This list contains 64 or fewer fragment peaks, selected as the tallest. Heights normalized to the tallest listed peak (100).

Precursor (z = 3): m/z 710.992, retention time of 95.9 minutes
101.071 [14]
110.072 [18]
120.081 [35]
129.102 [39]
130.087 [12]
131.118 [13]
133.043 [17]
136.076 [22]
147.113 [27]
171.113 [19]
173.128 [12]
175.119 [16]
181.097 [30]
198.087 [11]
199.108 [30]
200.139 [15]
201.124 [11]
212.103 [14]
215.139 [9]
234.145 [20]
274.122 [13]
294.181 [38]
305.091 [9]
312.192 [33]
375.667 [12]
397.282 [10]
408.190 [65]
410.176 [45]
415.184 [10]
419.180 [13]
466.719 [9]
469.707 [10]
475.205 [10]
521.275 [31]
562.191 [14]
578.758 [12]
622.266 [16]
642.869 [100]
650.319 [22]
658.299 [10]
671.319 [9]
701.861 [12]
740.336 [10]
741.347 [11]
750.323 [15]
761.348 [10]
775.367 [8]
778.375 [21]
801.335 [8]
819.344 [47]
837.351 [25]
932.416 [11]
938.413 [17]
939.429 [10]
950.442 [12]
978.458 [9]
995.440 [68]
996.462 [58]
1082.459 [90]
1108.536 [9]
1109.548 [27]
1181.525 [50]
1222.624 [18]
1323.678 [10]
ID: LC(cam)GSGFQSIVSGC(cam)QEIC(pam)SK
Estimated confidence: 90%
Elemental formula: C87H143N25O31S3; Intensity explained: 45%; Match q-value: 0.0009; From protein: 3-ketoacyl-CoA thiolase, mitochondrial (Acaa2, Q8BWT1)
Annotated peaks: y1 147.11 | y2 234.15 | y3 408.19 | y4 521.28 | y5 650.32 | y6 778.38 | y7 938.41 | y7++ 469.71 | y9 1082.46 | y10 1181.53 | b2 274.12 | b6 622.27 | b7 750.32 | b8 837.35 | b9 950.44 | y1-H2O 129.10 | y1-NH3 130.09 | y6-NH3 761.35 | b8-H2O 819.34 | SI-CO internal 173.13 | SI internal 201.12 | C(cam)GS internal 305.09 | imm. Q 101.07 | imm. F 120.08 | imm. C(cam) 133.04

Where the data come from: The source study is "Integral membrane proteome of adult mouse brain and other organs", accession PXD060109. Derived from Mus musculus. Experimental condition: genotype: wild type; material: heart; extract: integral membrane fraction (carbonate-extracted); time: adult. Digestion: trypsin.